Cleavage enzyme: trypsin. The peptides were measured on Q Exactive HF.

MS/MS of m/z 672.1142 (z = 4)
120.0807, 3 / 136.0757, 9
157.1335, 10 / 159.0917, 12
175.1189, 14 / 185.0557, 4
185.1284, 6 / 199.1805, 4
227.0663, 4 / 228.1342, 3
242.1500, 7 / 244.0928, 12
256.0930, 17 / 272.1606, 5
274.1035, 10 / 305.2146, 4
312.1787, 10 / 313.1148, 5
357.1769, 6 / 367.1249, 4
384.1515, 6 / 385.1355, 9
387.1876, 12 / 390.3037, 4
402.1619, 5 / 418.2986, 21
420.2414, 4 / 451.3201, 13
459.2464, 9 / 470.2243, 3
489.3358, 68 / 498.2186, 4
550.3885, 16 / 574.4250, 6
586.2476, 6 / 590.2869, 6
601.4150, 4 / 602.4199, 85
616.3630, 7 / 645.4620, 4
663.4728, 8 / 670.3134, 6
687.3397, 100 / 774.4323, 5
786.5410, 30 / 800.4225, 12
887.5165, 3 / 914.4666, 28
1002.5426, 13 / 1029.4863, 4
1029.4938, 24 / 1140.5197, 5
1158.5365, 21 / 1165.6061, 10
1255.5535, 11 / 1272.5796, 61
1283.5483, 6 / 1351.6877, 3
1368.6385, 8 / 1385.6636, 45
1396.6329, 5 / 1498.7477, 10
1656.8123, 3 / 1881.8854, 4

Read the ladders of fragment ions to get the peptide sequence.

Charge 4+ and m/z 672.1142 put the neutral mass of the precursor at 2684.428 Da.

Reading from the C-terminal end, the y series starts at water plus a proton (19.018):
y1 175.1189: +156.1011 = R
y2 312.1787: +137.0598 = H
y3 459.2464: +147.0677 = F
y4 590.2869: +131.0405 = M
y5 687.3397: +97.0528 = P
y6 800.4225: +113.0828 = L/I
y7 914.4666: +114.0441 = N
y8 1029.4938: +115.0272 = D
y9 1158.5365: +129.0427 = E
y10 1272.5796: +114.0431 = N
y11 1385.6636: +113.0840 = L/I
y12 1498.7477: +113.0841 = L/I
y14 1656.8123: +158.0646 = a gap that could be A + S, or G + T
From the last y ion up to MH+: 1028.62 = a stretch of undetermined residues

b ladder, starting at 1.007 for a proton, read from the N-terminus:
b1 418.2986: +417.2913 = L/I with the terminal +304.21
b2 489.3358: +71.0372 = A
b3 602.4199: +113.0841 = L/I
b5 786.5410: +184.1211 = a gap that could be A + L/I

From b 786.5410, y 1656.8123 and the neutral mass: 243.09 = a gap that could be D + Q, or E + N, or G + W

The steps fix [TMTpro]-LAL{184.1211}{243.09}{158.0646}LLNEDNLPMFHR, where a mass stands for residues that they leave open. L is written for L/I.

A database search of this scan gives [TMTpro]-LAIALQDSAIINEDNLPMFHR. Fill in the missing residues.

184.1211 Da is AL, whose residues add up to 184.121.
243.09 Da is QD, whose residues add up to 243.086.
158.0646 Da is SA, whose residues add up to 158.069.
Whole peptide: calculated 2684.428 Da, measured 2684.428.

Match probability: 99%
Peak labels: 120.0807: Imm-F | 157.1335: internal AI-CO | 175.1189: y1+ | 185.1284: internal AI | 228.1342: internal IN | 242.1500: internal LQ | 244.0928: internal QD | 256.0930: internal DSA-H2O | 272.1606: internal SAI | 274.1035: internal DSA | 305.2146: whole tag | 312.1787: y2+ | 357.1769: internal LQD | 387.1876: internal DSAI | 390.3037: a1+ | 402.1619: internal QDSA | 418.2986: b1+ | 459.2464: y3+ | 489.3358: b2+ | 574.4250: a3+ | 590.2869: y4+ | 602.4199: b3+ | 670.3134: y5-NH3+ | 687.3397: y5+ | 786.5410: b5+ | 800.4225: y6+ | 914.4666: y7+ | 1029.4938: y8+ | 1140.5197: y9-H2O+ | 1158.5365: y9+ | 1255.5535: y10-NH3+ | 1272.5796: y10+ | 1368.6385: y11-NH3+ | 1385.6636: y11+ | 1498.7477: y12+ | 1656.8123: y14+ | 1881.8854: y16-H2O+